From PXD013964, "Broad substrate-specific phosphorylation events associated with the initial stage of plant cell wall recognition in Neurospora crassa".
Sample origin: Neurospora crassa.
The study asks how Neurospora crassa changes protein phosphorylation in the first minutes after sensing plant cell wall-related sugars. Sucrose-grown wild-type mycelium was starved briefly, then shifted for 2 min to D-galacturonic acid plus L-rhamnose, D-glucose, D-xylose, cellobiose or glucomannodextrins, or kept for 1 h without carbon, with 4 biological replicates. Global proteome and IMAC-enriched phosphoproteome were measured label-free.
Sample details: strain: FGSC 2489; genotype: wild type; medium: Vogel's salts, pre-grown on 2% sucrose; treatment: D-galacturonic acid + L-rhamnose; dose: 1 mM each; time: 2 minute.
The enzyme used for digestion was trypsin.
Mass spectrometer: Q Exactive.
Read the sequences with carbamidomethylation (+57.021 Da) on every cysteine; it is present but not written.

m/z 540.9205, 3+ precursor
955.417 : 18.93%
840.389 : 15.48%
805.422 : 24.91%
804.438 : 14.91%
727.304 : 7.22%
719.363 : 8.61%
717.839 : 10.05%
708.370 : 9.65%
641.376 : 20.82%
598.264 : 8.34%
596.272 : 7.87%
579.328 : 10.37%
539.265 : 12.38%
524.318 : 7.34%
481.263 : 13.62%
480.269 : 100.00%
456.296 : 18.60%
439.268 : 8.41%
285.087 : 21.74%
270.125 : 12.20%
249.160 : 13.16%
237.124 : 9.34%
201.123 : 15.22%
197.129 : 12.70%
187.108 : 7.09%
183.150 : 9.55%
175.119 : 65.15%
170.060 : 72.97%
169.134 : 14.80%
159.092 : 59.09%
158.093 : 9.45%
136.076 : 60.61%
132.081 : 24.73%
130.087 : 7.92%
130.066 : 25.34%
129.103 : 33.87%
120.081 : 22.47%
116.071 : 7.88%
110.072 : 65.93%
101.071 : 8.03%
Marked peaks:
175.12: y1 +R
480.27: y4 +PAH
539.27: y8^2+
717.84: y11^2+ +DIE
158.09: y1-17
598.26: internal YYRD
110.07: imm(H)
136.08: imm(Y)
159.09: imm(W)
Likeliest peptide: WDIEYYRDPAHR
Probability: 0.90
Chemical formula: C74H101N21O21 | Mass error: -5.2 ppm | Explained intensity: 44% | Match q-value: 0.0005 | Species: Neurospora crassa | Precursor neutral mass: 1619.740 Da | Order not fixed by the main ion series: D2-E4, Y5-D8, P9-H11